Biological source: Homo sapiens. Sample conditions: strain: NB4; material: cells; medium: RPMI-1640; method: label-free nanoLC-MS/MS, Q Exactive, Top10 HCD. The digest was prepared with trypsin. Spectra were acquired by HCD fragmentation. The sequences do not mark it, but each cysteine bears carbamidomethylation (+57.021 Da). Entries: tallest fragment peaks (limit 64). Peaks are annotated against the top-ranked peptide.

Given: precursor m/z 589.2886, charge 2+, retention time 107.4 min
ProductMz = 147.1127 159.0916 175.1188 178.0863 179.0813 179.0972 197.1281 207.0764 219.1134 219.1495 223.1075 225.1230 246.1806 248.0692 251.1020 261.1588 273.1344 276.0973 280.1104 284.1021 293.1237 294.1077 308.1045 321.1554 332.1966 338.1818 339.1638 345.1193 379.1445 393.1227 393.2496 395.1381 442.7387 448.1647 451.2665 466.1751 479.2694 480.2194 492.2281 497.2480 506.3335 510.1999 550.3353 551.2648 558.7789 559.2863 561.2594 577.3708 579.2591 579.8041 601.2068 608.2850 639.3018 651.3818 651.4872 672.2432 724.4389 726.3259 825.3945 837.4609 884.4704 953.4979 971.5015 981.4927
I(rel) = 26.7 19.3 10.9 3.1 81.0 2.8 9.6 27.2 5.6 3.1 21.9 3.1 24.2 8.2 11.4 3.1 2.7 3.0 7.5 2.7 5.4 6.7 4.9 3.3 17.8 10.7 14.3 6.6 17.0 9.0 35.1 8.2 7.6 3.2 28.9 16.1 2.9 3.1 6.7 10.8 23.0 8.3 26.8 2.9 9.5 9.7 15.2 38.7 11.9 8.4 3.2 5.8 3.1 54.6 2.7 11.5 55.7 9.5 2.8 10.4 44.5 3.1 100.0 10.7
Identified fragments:
* 147.1127 = y1
* 179.0813 = a1
* 207.0764 = b1
* 219.1134 = FA internal
* 246.1806 = y2
* 248.0692 = SC internal
* 261.1588 = LF internal
* 276.0973 = b2-H2O
* 280.1104 = CF-CO internal
* 294.1077 = b2
* 308.1045 = CF internal
* 332.1966 = FAL internal
* 379.1445 = CFA internal
* 393.2496 = y3
* 395.1381 = SCF internal
* 442.7387 = y7^2+
* 466.1751 = SCFA internal
* 492.2281 = CFAL internal
* 506.3335 = y4
* 577.3708 = y5
* 601.2068 = b4
* 672.2432 = b5
* 724.4389 = y6
* 884.4704 = y7
* 953.4979 = y8-H2O
* 971.5015 = y8
Candidates, best first:
#1 [Carbamyl]-YSCFALFVK - 0.99
Elemental formula: C56H80N12O14S
Monoisotopic mass: 1176.5638 Da
Intensity explained: 61%
Backbone bonds with an ion: 8 of 8
Protein match: DNA-dependent protein kinase catalytic subunit (PRKDC, P78527)
Residues the ladder does not order: none